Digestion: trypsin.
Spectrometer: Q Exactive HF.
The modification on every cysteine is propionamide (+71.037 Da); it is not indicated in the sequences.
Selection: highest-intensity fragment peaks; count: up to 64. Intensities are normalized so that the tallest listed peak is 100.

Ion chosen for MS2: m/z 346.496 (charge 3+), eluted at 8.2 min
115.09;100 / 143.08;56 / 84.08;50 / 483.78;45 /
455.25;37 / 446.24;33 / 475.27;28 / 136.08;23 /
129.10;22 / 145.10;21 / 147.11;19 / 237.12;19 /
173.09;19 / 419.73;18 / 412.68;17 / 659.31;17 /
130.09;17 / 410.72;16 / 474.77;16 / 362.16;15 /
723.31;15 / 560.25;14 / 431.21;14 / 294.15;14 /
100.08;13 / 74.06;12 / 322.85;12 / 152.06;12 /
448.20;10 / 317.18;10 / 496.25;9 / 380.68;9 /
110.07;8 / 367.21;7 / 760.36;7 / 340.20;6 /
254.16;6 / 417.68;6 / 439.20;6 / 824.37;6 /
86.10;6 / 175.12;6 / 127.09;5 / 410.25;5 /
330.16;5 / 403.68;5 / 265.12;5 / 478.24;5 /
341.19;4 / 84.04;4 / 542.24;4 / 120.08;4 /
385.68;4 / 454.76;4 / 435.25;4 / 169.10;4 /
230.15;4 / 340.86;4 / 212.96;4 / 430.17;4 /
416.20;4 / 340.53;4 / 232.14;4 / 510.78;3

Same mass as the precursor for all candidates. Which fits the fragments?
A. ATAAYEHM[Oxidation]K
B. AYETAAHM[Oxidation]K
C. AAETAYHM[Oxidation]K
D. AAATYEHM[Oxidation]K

Candidate D: AAATYEHM[Oxidation]K.

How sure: 99%
Ion assignments: [(74.06, "y1^2+"), (84.04, "immonium E-H2O"), (84.08, "immonium K-NH3"), (110.07, "immonium H"), (115.09, "a2"), (129.10, "y1-H2O"), (130.09, "y1-NH3"), (136.08, "immonium Y"), (143.08, "b2"), (145.10, "internal AT-CO"), (147.11, "y1"), (173.09, "internal AT"), (230.15, "y2-CH4SO"), (237.12, "internal TY-CO"), (265.12, "internal TY"), (294.15, "y2"), (330.16, "y5-CH4SO^2+"), (362.16, "y5^2+"), (367.21, "y3-CH4SO"), (380.68, "y6-CH4SO^2+"), (403.68, "y6-H2O^2+"), (412.68, "y6^2+"), (416.20, "y7-CH4SO^2+"), (430.17, "internal YEH"), (431.21, "y3"), (439.20, "y7-H2O^2+"), (448.20, "y7^2+"), (496.25, "y4-CH4SO"), (542.24, "y4-H2O"), (560.25, "y4"), (659.31, "y5-CH4SO"), (723.31, "y5"), (760.36, "y6-CH4SO"), (824.37, "y6")]